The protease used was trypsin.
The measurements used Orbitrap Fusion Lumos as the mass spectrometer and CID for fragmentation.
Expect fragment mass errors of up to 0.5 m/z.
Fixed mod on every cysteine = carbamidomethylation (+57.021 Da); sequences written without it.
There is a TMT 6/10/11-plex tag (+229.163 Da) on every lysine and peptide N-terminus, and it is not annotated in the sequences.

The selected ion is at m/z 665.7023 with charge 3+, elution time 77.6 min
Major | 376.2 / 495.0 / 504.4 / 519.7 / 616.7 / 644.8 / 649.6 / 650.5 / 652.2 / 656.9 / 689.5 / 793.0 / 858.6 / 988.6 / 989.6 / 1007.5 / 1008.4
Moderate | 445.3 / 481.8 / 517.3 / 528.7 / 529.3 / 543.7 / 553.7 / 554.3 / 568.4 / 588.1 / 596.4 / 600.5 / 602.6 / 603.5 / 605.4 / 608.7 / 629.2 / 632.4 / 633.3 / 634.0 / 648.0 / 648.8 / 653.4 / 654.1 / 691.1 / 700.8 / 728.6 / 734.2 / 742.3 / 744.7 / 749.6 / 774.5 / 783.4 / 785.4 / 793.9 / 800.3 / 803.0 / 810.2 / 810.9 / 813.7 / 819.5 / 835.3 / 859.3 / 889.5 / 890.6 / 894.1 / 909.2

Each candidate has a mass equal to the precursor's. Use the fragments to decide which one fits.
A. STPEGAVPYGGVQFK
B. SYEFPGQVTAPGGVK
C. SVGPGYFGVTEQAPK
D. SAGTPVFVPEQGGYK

D = SAGTPVFVPEQGGYK.

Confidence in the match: almost certain
Interpreted peaks: y1 376.2 | b7^2 or b3 445.3 | b8^2 495.0 | y7^2 504.4 | y8^2 553.7 | y3 596.4 | b6 742.3 | b7 889.5 | b8 988.6 | y7 1007.5 | y7 isotope 1008.4